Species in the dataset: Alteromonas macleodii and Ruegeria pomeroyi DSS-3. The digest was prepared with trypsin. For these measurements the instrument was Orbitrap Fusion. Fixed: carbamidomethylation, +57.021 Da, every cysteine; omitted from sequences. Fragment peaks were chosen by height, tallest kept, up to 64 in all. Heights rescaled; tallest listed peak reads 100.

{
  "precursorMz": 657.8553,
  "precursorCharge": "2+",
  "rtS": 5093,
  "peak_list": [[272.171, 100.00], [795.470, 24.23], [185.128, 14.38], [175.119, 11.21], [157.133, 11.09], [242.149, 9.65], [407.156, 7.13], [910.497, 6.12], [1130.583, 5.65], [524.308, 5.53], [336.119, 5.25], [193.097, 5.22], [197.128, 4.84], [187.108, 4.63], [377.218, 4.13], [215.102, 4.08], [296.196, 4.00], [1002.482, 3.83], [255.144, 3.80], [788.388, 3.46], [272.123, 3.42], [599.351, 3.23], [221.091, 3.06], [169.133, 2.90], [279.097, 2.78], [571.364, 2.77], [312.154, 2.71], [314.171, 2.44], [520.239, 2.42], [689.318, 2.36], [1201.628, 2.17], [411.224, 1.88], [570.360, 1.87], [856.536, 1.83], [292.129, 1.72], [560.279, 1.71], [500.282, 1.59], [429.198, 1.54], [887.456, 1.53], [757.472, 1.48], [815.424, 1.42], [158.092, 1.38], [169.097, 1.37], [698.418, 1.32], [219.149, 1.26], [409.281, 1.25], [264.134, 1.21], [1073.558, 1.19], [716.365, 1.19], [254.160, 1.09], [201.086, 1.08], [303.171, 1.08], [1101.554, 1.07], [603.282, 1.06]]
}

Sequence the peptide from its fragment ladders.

The precursor ion (m/z 657.8553, charge 2+) has a neutral mass of 1313.696 Da.

y series from the C-terminal end, starting value H2O + H+ (19.018):
y1 175.119: +156.101 = R
y2 272.171: +97.052 = P
y4 500.282: +228.111 = a gap, perhaps D + L/I, or E + V, or M + P
y5 599.351: +99.069 = V
y6 698.418: +99.067 = V
y7 795.470: +97.052 = P
y8 910.497: +115.027 = D
y9 1073.558: +163.061 = Y
y10 1130.583: +57.025 = G
y11 1201.628: +71.045 = A
End of the y ladder to MH+: 113.08 = L/I

b series, N-terminal residue first, counted from a proton (1.007):
b2 185.128: +184.121 = a gap, perhaps A + L/I
b3 242.149: +57.021 = G
b5 520.239: +278.090 = a gap, perhaps D + Y, or F + M, or M + M(+15.99)
b7 716.365: +196.126 = a gap, perhaps P + V
b8 815.424: +99.059 = V

These singly charged ions give only part of the sequence: LAGYDPVV<gap 228.111>PR. L = Leu or Ile.

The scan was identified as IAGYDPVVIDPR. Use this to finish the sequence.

228.111: ID, 228.111 by calculation
Peptide mass: 1313.698 Da (calculated).

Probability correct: 0.99
Matched peaks: 157.133 [a2+]; 158.092 [y1-NH3+]; 169.133 [int PV-CO]; 175.119 [y1+]; 185.128 [b2+]; 193.097 [int GY-CO]; 197.128 [int PV]; 221.091 [int GY]; 242.149 [b3+]; 254.160 [y2-H2O+]; 255.144 [y2-NH3+]; 272.171 [y2+]; 279.097 [int YD]; 292.129 [int AGY]; 296.196 [int PVV]; 312.154 [int DPV]; 336.119 [int GYD]; 407.156 [int AGYD]; 409.281 [int PVVI]; 411.224 [int DPVV]; 500.282 [y4+]; 520.239 [b5+]; 524.308 [int PVVID]; 599.351 [y5+]; 698.418 [y6+]; 716.365 [b7+]; 795.470 [y7+]; 815.424 [b8+]; 910.497 [y8+]; 1073.558 [y9+]; 1130.583 [y10+]; 1201.628 [y11+]